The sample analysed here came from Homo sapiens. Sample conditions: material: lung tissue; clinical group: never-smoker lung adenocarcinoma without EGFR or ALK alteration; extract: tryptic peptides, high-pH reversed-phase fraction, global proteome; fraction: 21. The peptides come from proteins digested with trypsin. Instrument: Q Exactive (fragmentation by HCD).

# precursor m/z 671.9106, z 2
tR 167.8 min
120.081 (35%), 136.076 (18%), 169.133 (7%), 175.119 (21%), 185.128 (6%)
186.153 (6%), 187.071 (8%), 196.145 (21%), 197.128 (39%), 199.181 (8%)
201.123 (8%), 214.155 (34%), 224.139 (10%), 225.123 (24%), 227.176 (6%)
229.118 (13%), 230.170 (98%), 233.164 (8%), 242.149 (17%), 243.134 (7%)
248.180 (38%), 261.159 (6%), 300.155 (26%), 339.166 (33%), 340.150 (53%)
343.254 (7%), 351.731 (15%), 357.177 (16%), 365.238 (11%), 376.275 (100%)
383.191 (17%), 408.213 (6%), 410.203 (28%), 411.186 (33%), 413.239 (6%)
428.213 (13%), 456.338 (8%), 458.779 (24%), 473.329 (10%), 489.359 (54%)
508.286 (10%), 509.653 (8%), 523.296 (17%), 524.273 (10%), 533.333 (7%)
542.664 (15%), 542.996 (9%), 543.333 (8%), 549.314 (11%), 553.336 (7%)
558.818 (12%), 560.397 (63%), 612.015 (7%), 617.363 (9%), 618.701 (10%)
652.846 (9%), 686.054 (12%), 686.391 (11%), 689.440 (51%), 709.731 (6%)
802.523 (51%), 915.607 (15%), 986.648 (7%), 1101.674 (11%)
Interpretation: QLDALLEALK(+229.16) (near certain)
Formula: C58[13C]4H108N13[15N]O18 | Calculated monoisotopic mass: 1341.8071 Da | Error: -0.3 ppm | Matched intensity: 63% | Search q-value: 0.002 | Protein: Laminin subunit beta-2 (LAMB2, P55268) | Protein's organism: Homo sapiens | Observed mass: 1341.807 Da | Residues whose order the peaks leave open: Q1-L2
Peak annotations:
m/z 185.13: int AL
m/z 187.07: int DA
m/z 199.18: int LL-CO
m/z 201.12: int LD-CO
m/z 214.16: a2
m/z 224.14: b2-H2O
m/z 225.12: b2-NH3
m/z 227.18: int LL
m/z 229.12: int LD
m/z 230.17: whole tag
m/z 242.15: b2
m/z 243.13: int LE
m/z 300.16: int LDA
m/z 339.17: b3-H2O
m/z 340.15: b3-NH3
m/z 357.18: b3
m/z 376.28: y1
m/z 410.20: b4-H2O
m/z 411.19: b4-NH3
m/z 413.24: int LDAL
m/z 428.21: b4
m/z 489.36: y2
m/z 524.27: b5-NH3
m/z 560.40: y3
m/z 689.44: y4
m/z 802.52: y5
m/z 915.61: y6
m/z 986.65: y7
m/z 1101.67: y8